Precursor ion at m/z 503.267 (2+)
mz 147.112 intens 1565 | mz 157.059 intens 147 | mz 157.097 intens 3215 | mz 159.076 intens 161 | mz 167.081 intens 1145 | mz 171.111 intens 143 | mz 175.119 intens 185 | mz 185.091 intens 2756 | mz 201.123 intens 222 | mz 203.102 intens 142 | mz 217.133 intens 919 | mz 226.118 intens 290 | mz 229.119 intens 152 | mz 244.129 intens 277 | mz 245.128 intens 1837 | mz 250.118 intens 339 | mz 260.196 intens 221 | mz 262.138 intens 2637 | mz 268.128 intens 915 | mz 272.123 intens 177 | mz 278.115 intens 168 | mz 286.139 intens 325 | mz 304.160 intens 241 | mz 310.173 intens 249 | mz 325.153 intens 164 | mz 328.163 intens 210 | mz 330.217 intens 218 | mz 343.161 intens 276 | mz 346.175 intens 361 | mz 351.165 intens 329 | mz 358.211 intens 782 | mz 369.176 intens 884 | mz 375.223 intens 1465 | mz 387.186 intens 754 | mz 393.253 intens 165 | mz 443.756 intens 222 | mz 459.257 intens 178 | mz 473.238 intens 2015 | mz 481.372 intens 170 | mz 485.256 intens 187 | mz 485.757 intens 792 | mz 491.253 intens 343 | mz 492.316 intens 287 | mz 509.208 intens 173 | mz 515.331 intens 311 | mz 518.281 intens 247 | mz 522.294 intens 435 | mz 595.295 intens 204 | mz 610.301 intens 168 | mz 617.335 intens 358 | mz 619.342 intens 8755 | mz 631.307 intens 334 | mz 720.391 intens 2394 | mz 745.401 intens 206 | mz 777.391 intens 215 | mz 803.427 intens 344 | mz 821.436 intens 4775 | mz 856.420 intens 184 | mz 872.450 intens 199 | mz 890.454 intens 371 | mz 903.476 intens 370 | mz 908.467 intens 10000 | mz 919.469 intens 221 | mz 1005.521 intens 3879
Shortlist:
#1 PSTTPFIDK (99%)
Modified residues: none | Formula: C46H72N10O15 | Calculated monoisotopic mass: 1004.5179 Da | Share of listed intensity explained: 87% | Backbone bonds with an ion: 8 of 8 | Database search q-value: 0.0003 | Species: Homo sapiens | Order not fixed by the main ion series: none
Interpreted peaks:
y1+ 147.112
y2+ 262.138
y3+ 375.223
y4+ 522.294
y5+ 619.342
y5++ 310.173
y6+ 720.391
y7+ 821.436
y8+ 908.467
b2+ 185.091
b3+ 286.139
b4+ 387.186
b6+ 631.307
y2-H2O+ 244.129
y7-H2O+ 803.427
y8-H2O+ 890.454
b2-H2O+ 167.081
b3-H2O+ 268.128
b4-H2O+ 369.176
a2+ 157.097
p+ 1005.521
int(ID-CO) 201.123
int(TT) 203.102
int(PF-CO) 217.133
int(ID) 229.119
int(PF) 245.128
int(TPF-H2O) 328.163
int(TPF) 346.175
int(PFI) 358.211
int(TPFI) 459.257
int(PFID) 473.238

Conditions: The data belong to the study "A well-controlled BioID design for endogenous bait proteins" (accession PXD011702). Sample organism: Homo sapiens. HCT116 cells, doxorubicin 1 µM and biotin 50 µM for 24 h, RIPA lysis, streptavidin bead enrichment of biotinylated proteins, on-bead trypsin digestion, label-free LC-MS/MS on Q Exactive (HCD). Sample details: strain: HCT116; material: cells; treatment: doxorubicin and biotin; dose: doxorubicin 1 µM; biotin 50 µM; time: 24 h; medium: McCoy's 5A with dialyzed FBS; extract: streptavidin enrichment of biotinylated proteins. Enzyme: trypsin. Instrument for these spectra: Q Exactive. The software merged each recognised isotope cluster into one peak at charge 1.